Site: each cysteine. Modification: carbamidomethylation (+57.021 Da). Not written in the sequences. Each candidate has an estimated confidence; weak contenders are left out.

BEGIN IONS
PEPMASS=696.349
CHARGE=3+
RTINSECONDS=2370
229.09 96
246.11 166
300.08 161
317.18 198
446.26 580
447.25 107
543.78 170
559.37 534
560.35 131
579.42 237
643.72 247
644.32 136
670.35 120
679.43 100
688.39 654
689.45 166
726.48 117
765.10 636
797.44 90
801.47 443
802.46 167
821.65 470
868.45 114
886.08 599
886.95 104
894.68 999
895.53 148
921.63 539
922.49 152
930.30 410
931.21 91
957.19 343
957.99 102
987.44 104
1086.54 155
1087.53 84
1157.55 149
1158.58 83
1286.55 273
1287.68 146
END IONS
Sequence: DLAPVTEAAW(+31.99)AEIELEAAR (0.90)
Chemical formula: C91H143N23O33 | Calculated mass: 2086.0219 Da | Explained intensity: 91% | Cleavages seen: 14 of 18 | Neutral mass: 2086.025 Da
Ion assignments:
y16++: 894.68
y6: 688.39
b14++: 765.10
b16++: 886.08
y4: 446.26
b17++: 921.63
y5: 559.37
b15++: 821.65
y7: 801.47
y17++ or y8: 930.30
b18++: 957.19
b12: 1286.55
b12++: 643.72
b11++: 579.42
y3: 317.18
b10++: 543.78
y7 iso1: 802.46
y2: 246.11
y6 iso1: 689.45
b3: 300.08
b10: 1086.54
b11: 1157.55
b12 iso1: 1287.68
y5 iso1: 560.35
y6-H2O: 670.35
b7: 726.48
b9: 868.45
y4 iso1: 447.25
b2: 229.09
b8: 797.44
b10 iso1: 1087.53
b11 iso1: 1158.58

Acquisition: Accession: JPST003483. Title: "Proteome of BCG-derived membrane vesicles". Taxon: Mycobacterium tuberculosis variant bovis BCG. The sample: strain: BCG; material: membrane vesicles; extract: SDS-PAGE in-gel tryptic digest. Proteolysis was carried out with trypsin. Mass spectrometer: LTQ Orbitrap Velos Pro. Fragment m/z values are accurate only to about 0.5.